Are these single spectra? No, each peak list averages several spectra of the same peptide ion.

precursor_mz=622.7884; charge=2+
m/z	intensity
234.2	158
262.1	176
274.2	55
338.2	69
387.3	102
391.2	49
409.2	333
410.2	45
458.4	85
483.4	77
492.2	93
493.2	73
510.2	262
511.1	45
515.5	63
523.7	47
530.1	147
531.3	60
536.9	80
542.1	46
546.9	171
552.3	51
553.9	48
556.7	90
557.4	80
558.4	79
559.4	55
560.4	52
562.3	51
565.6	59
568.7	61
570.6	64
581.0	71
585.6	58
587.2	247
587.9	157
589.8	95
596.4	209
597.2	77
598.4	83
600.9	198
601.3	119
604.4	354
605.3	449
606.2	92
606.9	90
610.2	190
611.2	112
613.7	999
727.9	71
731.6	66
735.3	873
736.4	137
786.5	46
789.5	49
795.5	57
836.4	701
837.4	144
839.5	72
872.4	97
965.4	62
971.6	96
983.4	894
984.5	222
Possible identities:
  NFFTPNGEYR, secure, 99%
Modified residues: none | Formula: C57H77N15O17 | Theoretical neutral mass: 1243.5622 Da | Taxon: Schizosaccharomyces pombe | Order taken from the database: N1-F2, P5-E8, Y9-R10
Ions assigned: 234.2 a2, 262.1 b2, 338.2 y2, 391.2 b3-H2O, 409.2 b3, 410.2 b3+i, 492.2 b4-H2O, 510.2 b4, 511.1 b4+i, 613.7 p-H2O²⁺, 735.3 y6, 736.4 y6+i, 836.4 y7, 837.4 y7+i, 965.4 y8-H2O, 983.4 y8, 984.5 y8+i

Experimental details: Sampled organism(s): Schizosaccharomyces pombe. Precursors were fragmented using CID. Fragment masses are of low resolution, good to about 0.5 m/z.